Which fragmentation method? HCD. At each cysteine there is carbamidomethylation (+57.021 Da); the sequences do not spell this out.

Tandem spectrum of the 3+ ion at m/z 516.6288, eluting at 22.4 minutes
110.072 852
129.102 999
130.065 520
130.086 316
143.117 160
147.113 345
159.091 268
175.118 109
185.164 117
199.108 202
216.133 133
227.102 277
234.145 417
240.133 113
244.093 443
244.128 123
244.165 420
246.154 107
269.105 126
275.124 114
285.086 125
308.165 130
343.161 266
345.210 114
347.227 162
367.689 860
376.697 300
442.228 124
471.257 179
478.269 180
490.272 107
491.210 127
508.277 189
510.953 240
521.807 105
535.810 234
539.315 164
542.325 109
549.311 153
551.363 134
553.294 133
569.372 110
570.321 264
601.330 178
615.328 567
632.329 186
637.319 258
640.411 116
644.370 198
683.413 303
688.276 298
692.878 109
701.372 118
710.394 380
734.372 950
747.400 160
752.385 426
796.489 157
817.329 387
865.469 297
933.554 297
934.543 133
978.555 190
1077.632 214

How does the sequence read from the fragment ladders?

Given a precursor m/z of 516.6288 and a charge of 3+, the neutral mass equals 1546.865 Da.

In the y series, reading runs from the C-terminus and begins at water plus a proton (19.018):
y1 147.113: +128.095 = K
y2 234.145: +87.032 = S
y3 347.227: +113.082 = L/I
y4 478.269: +131.042 = M
y5 615.328: +137.059 = H
y6 752.385: +137.057 = H
y7 865.469: +113.084 = L/I
y8 978.555: +113.086 = L/I
y9 1077.632: +99.077 = V
Taking the last y ion from MH+ leaves 470.24 = unidentified residues

Series: b; read from: N-terminus; start: a proton (1.007):
b2 244.128: +243.121 = possibly D + K, or G + W, or R + S (order not shown)
b4 471.257: +227.129 = possibly A + R, or L/I + N, or Q + V (order not shown)
b5 570.321: +99.064 = V
b6 683.413: +113.092 = L/I
b7 796.489: +113.076 = L/I
b8 933.554: +137.065 = H

Together the steps give <gap 243.121><gap 227.129>VLLHHMLSK, with each open stretch written as its mass. L stands for leucine or isoleucine, which have the same mass.

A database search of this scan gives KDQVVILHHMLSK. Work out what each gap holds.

Gap 243.121 -> KD (243.122)
Gap 227.129 -> QV (227.127)
Whole peptide: calculated 1546.865 Da, measured 1546.865.

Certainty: 99%
Peak assignments:
y1 147.113
y2 234.145
y3 347.227
y4 478.269
y5 615.328
y5^2+ 308.165
y6 752.385
y6^2+ 376.697
y7 865.469
y8 978.555
y9 1077.632
y9^2+ 539.315
y12^2+ 710.394
b2 244.128
b4 471.257
b5 570.321
b6 683.413
b7 796.489
b8 933.554
b9^2+ 535.810
b10^2+ 601.330
y1-H2O 129.102
y1-NH3 130.086
y6-H2O 734.372
y6-H2O^2+ 367.689
y11-NH3^2+ 644.370
b2-NH3 227.102
b5-NH3 553.294
b12-NH3^2+ 692.878
a2 216.133
precursor-NH3^3+ 510.953
int(DQ) 244.093
int(HM) 269.105
int(HH) 275.124
int(DQV) 343.161
int(DQVV) 442.228
imm(H) 110.072